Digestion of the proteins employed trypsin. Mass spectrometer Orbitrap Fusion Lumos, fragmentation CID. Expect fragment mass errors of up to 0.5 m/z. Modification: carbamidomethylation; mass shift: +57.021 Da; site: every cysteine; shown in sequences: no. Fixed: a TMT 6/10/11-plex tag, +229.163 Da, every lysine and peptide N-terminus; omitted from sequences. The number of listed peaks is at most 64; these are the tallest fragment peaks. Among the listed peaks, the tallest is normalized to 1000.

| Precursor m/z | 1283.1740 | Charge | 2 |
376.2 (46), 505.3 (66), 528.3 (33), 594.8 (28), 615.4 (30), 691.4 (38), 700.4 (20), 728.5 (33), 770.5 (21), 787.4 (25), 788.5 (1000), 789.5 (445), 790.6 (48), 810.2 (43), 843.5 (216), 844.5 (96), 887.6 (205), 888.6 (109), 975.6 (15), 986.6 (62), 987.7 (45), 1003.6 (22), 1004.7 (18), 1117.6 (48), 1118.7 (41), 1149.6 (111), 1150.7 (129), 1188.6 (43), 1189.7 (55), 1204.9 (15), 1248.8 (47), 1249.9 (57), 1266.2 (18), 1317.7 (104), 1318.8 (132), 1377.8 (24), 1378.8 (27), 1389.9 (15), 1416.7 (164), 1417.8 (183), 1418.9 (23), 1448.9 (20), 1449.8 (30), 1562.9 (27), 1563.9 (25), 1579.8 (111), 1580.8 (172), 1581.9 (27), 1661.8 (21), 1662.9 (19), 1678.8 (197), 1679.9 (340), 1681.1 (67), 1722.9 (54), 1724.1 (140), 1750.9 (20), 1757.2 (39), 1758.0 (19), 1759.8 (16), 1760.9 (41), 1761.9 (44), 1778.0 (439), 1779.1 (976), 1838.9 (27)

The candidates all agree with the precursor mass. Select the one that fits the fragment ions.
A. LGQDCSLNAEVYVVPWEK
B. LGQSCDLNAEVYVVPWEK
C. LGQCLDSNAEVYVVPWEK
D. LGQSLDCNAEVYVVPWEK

The answer is D.

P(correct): 0.99
Identified fragments:
m/z 376.2: y1
m/z 505.3: y2
m/z 528.3: b3
m/z 615.4: b4
m/z 691.4: y3
m/z 728.5: b5
m/z 770.5: y4-H2O
m/z 788.5: y4
m/z 789.5: y4 M+1
m/z 843.5: b6
m/z 844.5: b6 M+1
m/z 887.6: y5
m/z 888.6: y5 M+1
m/z 986.6: y6
m/z 987.7: y6 M+1
m/z 1003.6: b7
m/z 1117.6: b8
m/z 1118.7: b8 M+1
m/z 1149.6: y7
m/z 1188.6: b9
m/z 1248.8: y8
m/z 1317.7: b10
m/z 1377.8: y9
m/z 1416.7: b11
m/z 1448.9: y10
m/z 1562.9: y11
m/z 1563.9: y11 M+1
m/z 1579.8: b12
m/z 1661.8: b13-NH3
m/z 1662.9: b13-NH3 M+1
m/z 1678.8: b13
m/z 1722.9: y12
m/z 1760.9: b14-NH3
m/z 1761.9: b14-NH3 M+1
m/z 1778.0: b14